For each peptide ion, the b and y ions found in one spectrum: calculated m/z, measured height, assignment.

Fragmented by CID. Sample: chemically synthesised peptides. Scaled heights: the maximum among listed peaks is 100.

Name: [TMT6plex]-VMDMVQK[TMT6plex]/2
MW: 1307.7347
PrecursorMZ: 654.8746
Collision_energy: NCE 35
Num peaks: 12
329.239 21 b1
376.276 21 y1
460.279 12 b2
504.334 23 y2
575.306 100 b3
603.403 16 y3
706.347 18 b4
734.443 85 y4
805.415 19 b5
849.470 21 y5
933.474 13 b6
980.511 38 y6

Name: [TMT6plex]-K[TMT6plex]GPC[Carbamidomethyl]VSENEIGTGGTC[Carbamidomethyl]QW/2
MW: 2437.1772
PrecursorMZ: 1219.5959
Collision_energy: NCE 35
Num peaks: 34
493.186 4 y3
587.428 28 b1
594.234 1 y4
644.450 17 b2
651.255 1 y5
708.277 8 y6
730.384 23 b9^2
741.502 1 b3
786.926 16 b10^2
809.325 6 y7
815.437 11 b11^2
866.346 48 y8
894.472 14 b13^2
901.533 5 b4
922.982 9 b14^2
973.506 20 b15^2
979.430 15 y9
1000.601 35 b5
1053.522 20 b16^2
1087.633 13 b6
1108.473 25 y10
1117.551 90 b17^2
1330.719 26 b8
1438.590 2 y13
1459.762 65 b9
1537.659 1 y14
1572.846 100 b10
1629.867 16 b11
1730.915 17 b12
1787.936 6 b13
1794.742 2 y16
1844.958 5 b14
1851.764 7 y17
1946.005 5 b15

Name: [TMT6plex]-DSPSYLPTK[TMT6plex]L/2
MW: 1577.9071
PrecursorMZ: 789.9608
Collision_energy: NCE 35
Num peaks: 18
345.197 25 b1
432.229 22 b2
489.360 8 y2
529.282 2 b3
574.350 3 y8^2
590.407 5 y3
616.314 8 b4
687.460 100 y4
724.414 52 b9^2
779.377 20 b5
800.544 18 y5
892.461 53 b6
963.608 7 y6
989.514 2 b7
1050.640 5 y7
1090.562 4 b8
1147.692 31 y8
1234.724 20 y9

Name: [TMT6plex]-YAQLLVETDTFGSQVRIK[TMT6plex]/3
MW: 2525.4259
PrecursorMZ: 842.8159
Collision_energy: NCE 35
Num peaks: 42
372.768 2 y4^2
376.276 22 y1
393.234 18 b1
436.798 4 y5^2
464.271 13 b2
480.314 3 y6^2
489.360 12 y2
508.824 6 y7^2
582.359 6 y8^2
592.329 36 b3
632.882 100 y9^2
645.461 7 y3
690.396 8 y10^2
705.413 41 b4
740.920 21 y11^2
744.529 6 y4
805.441 30 y12^2
818.497 44 b5
854.975 12 y13^2
872.588 4 y5
911.517 46 y14^2
917.566 32 b6
959.620 10 y6
968.059 9 y15^2
1016.641 18 y7
1019.544 18 b16^2
1032.089 20 y16^2
1046.608 24 b7
1067.607 51 y17^2
1076.086 6 b17^2
1147.656 7 b8
1163.710 8 y8
1262.683 35 b9
1264.757 20 y9
1363.731 4 b10
1379.784 4 y10
1480.832 6 y11
1510.799 2 b11
1567.821 1 b12
1609.875 6 y12
1708.943 4 y13
1822.027 2 y14

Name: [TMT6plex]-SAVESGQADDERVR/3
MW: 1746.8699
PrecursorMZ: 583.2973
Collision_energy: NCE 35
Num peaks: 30
175.119 8 y1
215.648 20 y3^2
274.187 14 y2
280.169 100 y4^2
317.202 4 b1
337.683 68 y5^2
388.239 12 b2
395.196 7 y6^2
430.288 8 y3
487.308 28 b3
494.744 4 y8^2
523.255 6 y9^2
559.331 11 y4
566.771 65 y10^2
616.350 69 b4
631.292 2 y11^2
674.358 6 y5
680.826 5 y12^2
703.382 17 b5
716.345 12 y13^2
737.852 44 b12^2
760.404 29 b6
787.386 43 b13^2
789.385 7 y6
860.422 4 y7
888.462 7 b7
959.500 4 b8
1074.526 28 b9
1189.553 32 b10
1318.596 7 b11